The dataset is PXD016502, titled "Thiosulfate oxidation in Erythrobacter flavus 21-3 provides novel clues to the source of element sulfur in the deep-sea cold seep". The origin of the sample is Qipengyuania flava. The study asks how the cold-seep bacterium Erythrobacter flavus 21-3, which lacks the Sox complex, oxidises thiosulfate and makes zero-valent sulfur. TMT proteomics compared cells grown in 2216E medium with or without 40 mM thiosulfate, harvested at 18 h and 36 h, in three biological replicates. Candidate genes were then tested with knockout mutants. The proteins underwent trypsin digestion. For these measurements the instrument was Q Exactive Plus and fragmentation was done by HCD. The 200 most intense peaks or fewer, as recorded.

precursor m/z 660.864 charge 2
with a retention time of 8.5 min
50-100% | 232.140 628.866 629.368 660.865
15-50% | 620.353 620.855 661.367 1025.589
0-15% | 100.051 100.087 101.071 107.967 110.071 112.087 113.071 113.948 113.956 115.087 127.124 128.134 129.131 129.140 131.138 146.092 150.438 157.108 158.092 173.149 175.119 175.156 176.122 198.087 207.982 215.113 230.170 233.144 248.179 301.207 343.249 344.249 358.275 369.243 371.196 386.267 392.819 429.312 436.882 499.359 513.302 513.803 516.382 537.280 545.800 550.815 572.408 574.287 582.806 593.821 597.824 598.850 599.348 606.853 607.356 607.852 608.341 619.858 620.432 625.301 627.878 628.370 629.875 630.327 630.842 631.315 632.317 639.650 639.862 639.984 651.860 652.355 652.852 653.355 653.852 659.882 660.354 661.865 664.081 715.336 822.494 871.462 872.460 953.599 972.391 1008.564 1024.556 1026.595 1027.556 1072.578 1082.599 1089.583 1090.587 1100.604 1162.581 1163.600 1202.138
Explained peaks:
- 112.087: R-NH3 immonium
- 127.124: tag reporter
- 128.134: tag reporter
- 129.131: tag reporter
- 129.140: tag reporter
- 131.138: tag reporter
- 157.108: y1-H2O
- 158.092: y1-NH3
- 175.119: y1
- 176.122: y1 13C
- 215.113: y2-NH3
- 230.170: tag ion
- 232.140: y2
- 233.144: y2 13C
- 358.275: a1
- 386.267: b1
- 499.359: b2
- 572.408: a3
- 574.287: y6
- 628.866: p-CH4SO++
- 629.368: p-CH4SO++ 13C
- 629.875: p-CH4SO++ 13C2
- 651.860: p-H2O++
- 652.355: p-NH3++
- 652.852: p-NH3++ 13C
- 653.355: p-NH3++ 13C2
- 653.852: p-NH3++ 13C3
- 660.865: p++
- 661.367: p++ 13C
- 661.865: p++ 13C2
- 871.462: y9-CH4SO
- 872.460: y9-CH4SO 13C
- 1025.589: b8-CH4SO
- 1026.595: b8-CH4SO 13C
- 1072.578: b8-NH3
- 1089.583: b8
- 1090.587: b8 13C
Sequence: [+229.1629]-RLTM[+15.9949]GVADGR [strong]
Monoisotopic mass: 1319.7183 Da; Explained intensity: 75%; Protein's organism: Qipengyuania flava; Residues whose order the peaks leave open: T3-M4, G5-D8